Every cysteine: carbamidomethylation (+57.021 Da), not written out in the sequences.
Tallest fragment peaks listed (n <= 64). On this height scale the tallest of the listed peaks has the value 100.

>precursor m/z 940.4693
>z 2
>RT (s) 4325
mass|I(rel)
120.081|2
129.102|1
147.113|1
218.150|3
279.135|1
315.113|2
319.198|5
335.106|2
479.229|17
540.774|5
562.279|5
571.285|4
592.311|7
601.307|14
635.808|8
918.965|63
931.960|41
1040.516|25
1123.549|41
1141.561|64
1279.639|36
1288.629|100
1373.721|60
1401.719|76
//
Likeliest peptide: [+43.0058]-SQSVRPGADVTFICTAK
Confidence: very likely, 90%
Other contenders: none
Modified residues: carbamylation on the N-terminus; Elemental formula: C79H130N24O27S; Calculated monoisotopic mass: 1878.9258 Da; Intensity explained: 87%; Bond coverage: 8 of 16; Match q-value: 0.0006; Protein: Basement membrane-specific heparan sulfate proteoglycan core protein (HSPG2, P98160)
Marked peaks: imm F (120.081) | y(1)-H2O (129.102) | y(1) (147.113) | y(2) (218.150) | y(3) (319.198) | y(4) (479.229) | b(11)-H2O^2+ (562.279) | b(11)^2+ (571.285) | y(5) (592.311) | b(5) (601.307) | b(12)-H2O^2+ (635.808) | parent-NH3^2+ (931.960) | b(10) (1040.516) | b(11)-H2O (1123.549) | b(11) (1141.561) | y(12) (1279.639) | b(12) (1288.629) | a(13) (1373.721) | b(13) (1401.719)

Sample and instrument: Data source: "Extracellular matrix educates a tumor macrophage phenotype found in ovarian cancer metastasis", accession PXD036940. This one is from Homo sapiens. Sample details: clinical group: ovarian cancer metastasis; extract: ECM enrichment, urea solubilization, trypsin digest. The enzyme used for digestion was trypsin. MS used: Q Exactive.